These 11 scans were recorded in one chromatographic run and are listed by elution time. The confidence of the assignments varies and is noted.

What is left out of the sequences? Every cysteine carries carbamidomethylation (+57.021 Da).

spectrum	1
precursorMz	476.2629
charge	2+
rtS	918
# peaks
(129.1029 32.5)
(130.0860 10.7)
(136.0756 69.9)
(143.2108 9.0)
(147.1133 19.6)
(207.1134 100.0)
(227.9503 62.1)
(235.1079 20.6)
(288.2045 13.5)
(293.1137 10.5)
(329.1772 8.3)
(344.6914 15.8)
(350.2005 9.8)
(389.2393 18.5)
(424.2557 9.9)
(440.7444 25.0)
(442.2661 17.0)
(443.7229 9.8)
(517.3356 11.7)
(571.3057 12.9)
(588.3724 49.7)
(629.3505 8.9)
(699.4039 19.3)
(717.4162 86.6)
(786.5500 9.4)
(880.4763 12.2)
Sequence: AYEAKLEK
Conf.: very strong, 98%
Runners-up: n/a
Mods: none
Molecular formula: C43H70N10O14
Bond coverage: 6 of 7
Order not fixed by the main ion series: L6-E7
Peak identities:
y_1	147.1133
y_3	389.2393
y_4	517.3356
y_5	588.3724
y_6	717.4162
y_7	880.4763
y_7++	440.7444
b_2	235.1079
y_1-H2O	129.1029
y_1-NH3	130.0860
y_6-H2O	699.4039
a_2	207.1134
int(YE)	293.1137
int(EAKL)	442.2661
immonium Y	136.0756

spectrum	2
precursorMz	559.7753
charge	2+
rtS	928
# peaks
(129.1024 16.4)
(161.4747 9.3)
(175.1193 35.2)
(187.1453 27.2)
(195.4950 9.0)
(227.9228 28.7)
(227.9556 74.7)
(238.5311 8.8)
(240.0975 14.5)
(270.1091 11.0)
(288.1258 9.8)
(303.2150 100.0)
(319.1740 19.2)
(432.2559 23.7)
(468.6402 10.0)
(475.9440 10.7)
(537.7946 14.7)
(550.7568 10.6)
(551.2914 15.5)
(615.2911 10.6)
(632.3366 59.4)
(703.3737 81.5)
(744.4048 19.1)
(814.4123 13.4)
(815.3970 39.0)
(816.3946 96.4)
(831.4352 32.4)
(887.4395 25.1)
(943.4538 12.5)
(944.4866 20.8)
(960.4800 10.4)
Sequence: ASEQAAEIGSR
Conf.: very strong, 99%
Runners-up: n/a
Mods: none
Molecular formula: C44H75N15O19
Bond coverage: 7 of 10
Order not fixed by the main ion series: A1-S2, A6-E7, G9-S10
Peak identities:
y_1	175.1193
y_3	319.1740
y_4	432.2559
y_6	632.3366
y_7	703.3737
y_8	831.4352
y_9	960.4800
y_8-NH3	814.4123
y_9-NH3	943.4538
b_3-H2O	270.1091

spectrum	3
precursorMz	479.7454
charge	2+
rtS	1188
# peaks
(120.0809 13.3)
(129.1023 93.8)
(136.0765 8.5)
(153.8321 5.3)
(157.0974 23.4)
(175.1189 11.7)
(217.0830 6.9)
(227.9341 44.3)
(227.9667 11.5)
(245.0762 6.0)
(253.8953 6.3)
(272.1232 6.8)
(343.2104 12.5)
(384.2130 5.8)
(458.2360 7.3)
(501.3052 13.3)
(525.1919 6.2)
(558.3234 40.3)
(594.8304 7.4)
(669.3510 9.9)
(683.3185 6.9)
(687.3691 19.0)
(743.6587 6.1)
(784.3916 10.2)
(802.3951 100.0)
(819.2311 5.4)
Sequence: GVDEGPSGLK
Conf.: strong, 85%
Runners-up: n/a
Mods: none
Molecular formula: C40H67N11O16
Bond coverage: 4 of 9
Species: Heterocephalus glaber
Order not fixed by the main ion series: G1-V2, P6-K10
Peak identities:
y_5	501.3052
y_6	558.3234
y_7	687.3691
y_8	802.3951
b_2	157.0974
b_3	272.1232
y_7-H2O	669.3510
y_8-H2O	784.3916
a_2	129.1023
int(DE-CO)	217.0830
int(DE)	245.0762

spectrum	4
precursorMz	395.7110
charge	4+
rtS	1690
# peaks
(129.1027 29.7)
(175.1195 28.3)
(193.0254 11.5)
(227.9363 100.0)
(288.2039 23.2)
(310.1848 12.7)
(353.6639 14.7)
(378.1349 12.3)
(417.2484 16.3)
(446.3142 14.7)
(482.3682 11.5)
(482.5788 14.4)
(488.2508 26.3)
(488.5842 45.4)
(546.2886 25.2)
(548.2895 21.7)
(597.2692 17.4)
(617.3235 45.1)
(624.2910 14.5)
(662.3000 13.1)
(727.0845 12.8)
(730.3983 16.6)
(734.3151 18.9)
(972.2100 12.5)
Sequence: VQEEARHLAEELR
Conf.: very strong, 98%
Runners-up: n/a
Mods: none
Molecular formula: C66H110N22O23
Bond coverage: 6 of 12
Order not fixed by the main ion series: V1-H7
Peak identities:
y_1	175.1195
y_2	288.2039
y_3	417.2484
y_4	546.2886
y_5	617.3235
y_6	730.3983

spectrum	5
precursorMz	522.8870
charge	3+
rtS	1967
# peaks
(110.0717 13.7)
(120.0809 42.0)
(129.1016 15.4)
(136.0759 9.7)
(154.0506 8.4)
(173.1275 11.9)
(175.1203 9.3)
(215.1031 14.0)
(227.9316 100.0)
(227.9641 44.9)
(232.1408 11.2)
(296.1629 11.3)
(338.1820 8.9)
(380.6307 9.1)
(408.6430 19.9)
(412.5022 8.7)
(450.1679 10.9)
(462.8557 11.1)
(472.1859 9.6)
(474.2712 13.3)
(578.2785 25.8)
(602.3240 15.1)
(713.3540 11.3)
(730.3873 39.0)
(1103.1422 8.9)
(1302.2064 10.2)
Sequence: no confident match

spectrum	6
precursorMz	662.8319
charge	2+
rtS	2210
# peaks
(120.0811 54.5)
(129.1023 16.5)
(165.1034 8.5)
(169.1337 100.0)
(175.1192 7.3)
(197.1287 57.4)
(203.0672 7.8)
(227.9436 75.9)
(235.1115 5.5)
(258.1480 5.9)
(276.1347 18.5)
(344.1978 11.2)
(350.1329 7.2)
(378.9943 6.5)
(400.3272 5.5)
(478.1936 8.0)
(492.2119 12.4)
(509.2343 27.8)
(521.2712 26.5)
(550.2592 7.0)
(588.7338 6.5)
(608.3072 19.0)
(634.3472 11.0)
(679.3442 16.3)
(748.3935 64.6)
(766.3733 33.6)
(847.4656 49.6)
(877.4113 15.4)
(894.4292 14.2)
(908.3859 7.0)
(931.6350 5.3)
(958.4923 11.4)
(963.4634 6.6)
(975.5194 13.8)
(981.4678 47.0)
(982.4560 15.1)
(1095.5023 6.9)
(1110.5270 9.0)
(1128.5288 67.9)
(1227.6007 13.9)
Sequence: SDFQVNLSSATR
Conf.: strong, 95%
Runners-up: n/a
Mods: none
Molecular formula: C55H89N17O21
Bond coverage: 7 of 11
Order not fixed by the main ion series: S1-D2, S8-T11
Peak identities:
y_1	175.1192
y_5	521.2712
y_6	634.3472
y_7	748.3935
y_8	847.4656
y_9	975.5194
b_2	203.0672
b_3	350.1329
b_4	478.1936
y_9-NH3	958.4923
immonium F	120.0811

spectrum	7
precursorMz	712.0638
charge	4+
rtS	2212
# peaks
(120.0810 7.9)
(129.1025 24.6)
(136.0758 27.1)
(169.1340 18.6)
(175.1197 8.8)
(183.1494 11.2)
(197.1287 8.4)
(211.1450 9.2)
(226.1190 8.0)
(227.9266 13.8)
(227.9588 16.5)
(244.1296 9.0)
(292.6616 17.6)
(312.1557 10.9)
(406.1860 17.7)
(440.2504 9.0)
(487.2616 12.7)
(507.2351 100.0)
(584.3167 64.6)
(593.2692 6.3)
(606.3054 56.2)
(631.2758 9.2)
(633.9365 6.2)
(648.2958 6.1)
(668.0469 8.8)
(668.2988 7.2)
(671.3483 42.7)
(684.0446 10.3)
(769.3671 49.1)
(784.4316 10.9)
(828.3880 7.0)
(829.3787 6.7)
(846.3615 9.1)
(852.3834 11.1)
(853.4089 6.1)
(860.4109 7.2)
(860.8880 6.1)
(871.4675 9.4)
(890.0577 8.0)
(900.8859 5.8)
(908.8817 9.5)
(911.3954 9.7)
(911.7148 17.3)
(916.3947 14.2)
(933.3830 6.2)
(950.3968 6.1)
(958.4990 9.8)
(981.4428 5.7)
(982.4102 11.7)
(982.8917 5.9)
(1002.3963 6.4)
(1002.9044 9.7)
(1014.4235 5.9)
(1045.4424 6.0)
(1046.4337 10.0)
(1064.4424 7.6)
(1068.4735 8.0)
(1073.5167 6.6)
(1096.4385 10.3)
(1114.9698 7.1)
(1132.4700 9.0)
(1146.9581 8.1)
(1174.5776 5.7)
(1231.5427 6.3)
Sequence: none found
Part of the spectrum fits: QKEFDPTITDSSLSPPSQR (3+), giving y_1 175.1197, y_4 487.2616, y_5 584.3167, b_5 648.2958, y_6 671.3483, y_7 784.4316, y_8 871.4675, y_9 958.4990, y_10 1073.5167, y_11 1174.5776

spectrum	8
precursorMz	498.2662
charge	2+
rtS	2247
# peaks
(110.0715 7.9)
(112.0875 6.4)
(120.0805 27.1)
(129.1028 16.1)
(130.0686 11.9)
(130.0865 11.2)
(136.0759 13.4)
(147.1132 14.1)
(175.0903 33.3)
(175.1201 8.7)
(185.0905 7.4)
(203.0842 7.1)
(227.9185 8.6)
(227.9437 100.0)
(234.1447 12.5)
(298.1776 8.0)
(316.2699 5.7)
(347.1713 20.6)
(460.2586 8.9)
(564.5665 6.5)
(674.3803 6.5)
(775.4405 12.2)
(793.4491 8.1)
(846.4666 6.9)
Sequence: unidentified

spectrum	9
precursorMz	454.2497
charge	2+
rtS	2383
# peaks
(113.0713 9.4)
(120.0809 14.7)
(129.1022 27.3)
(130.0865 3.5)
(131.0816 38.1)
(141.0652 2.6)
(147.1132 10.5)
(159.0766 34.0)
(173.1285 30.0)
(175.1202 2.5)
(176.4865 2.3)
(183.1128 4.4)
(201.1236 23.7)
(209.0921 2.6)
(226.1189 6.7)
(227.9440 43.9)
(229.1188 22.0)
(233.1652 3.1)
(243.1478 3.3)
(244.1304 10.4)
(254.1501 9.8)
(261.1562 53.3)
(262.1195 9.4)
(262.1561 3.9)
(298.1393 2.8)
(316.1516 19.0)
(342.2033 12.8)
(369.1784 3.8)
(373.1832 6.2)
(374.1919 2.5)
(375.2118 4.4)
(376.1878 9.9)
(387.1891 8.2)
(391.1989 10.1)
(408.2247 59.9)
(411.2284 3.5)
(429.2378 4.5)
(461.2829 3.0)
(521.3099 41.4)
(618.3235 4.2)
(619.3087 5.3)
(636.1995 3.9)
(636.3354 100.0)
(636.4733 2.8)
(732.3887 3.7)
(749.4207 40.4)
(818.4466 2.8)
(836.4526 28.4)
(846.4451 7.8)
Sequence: ASLDIFNK
Conf.: very strong, 99%
Runners-up: n/a
Mods: none
Molecular formula: C41H66N10O13
Bond coverage: 7 of 7
Species: Heterocephalus glaber
Order not fixed by the main ion series: none
Peak identities:
y_1	147.1132
y_2	261.1562
y_3	408.2247
y_4	521.3099
y_5	636.3354
y_6	749.4207
y_6++	375.2118
y_7	836.4526
b_2	159.0766
b_4	387.1891
y_1-H2O	129.1022
y_1-NH3	130.0865
y_2-H2O	243.1478
y_2-NH3	244.1304
y_3-NH3	391.1989
y_5-H2O	618.3235
y_5-NH3	619.3087
y_6-NH3	732.3887
y_7-H2O	818.4466
b_2-H2O	141.0652
b_3-H2O	254.1501
b_4-H2O	369.1784
a_2	131.0816
int(SL-CO)	173.1285
int(SL-H2O)	183.1128
int(SL)	201.1236
int(LD)	229.1188
int(FN)	262.1195
int(SLD-H2O)	298.1393
int(SLD)	316.1516
int(LDI)	342.2033
int(DIF)	376.1878
int(SLDI)	429.2378
immonium F	120.0809

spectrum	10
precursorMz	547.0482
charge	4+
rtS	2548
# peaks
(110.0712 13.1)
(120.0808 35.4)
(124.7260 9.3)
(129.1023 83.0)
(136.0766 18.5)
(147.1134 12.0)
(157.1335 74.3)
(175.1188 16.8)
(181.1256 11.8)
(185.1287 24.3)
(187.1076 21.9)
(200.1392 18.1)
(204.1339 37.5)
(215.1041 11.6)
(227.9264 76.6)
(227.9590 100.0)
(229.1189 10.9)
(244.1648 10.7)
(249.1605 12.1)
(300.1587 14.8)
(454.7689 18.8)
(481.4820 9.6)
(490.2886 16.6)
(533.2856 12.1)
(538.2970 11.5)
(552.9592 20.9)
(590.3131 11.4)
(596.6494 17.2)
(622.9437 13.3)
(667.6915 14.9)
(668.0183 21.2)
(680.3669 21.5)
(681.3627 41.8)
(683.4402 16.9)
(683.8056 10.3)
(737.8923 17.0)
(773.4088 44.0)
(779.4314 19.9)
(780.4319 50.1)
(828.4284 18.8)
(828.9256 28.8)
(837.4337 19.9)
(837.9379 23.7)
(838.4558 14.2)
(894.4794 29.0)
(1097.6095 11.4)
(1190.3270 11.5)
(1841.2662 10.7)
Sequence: no confident match

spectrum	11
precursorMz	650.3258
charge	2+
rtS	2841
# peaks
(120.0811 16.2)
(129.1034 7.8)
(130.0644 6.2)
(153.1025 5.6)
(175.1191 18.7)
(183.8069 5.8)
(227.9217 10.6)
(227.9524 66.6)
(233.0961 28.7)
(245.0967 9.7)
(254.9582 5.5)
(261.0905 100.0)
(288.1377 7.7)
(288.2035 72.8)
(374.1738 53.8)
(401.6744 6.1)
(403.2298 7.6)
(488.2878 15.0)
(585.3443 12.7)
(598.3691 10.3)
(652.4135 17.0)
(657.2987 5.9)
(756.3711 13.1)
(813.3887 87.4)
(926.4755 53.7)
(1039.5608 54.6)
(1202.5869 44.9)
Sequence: no reliable match

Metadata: Species in the dataset: Mus musculus and Heterocephalus glaber. The study asks how naked mole-rat hearts handle glycogen under anoxia and whether amylase protein is present in naked mole-rat and mouse organs. Heart, liver and brain homogenates from both species were separated by SDS-PAGE, and bands in the expected amylase size ranges were excised and analysed by proteomics to verify amylase. The sample: extract: in-gel tryptic digest. Cleaved with trypsin. The spectra come from Orbitrap Exploris 480, and fragmentation was by HCD.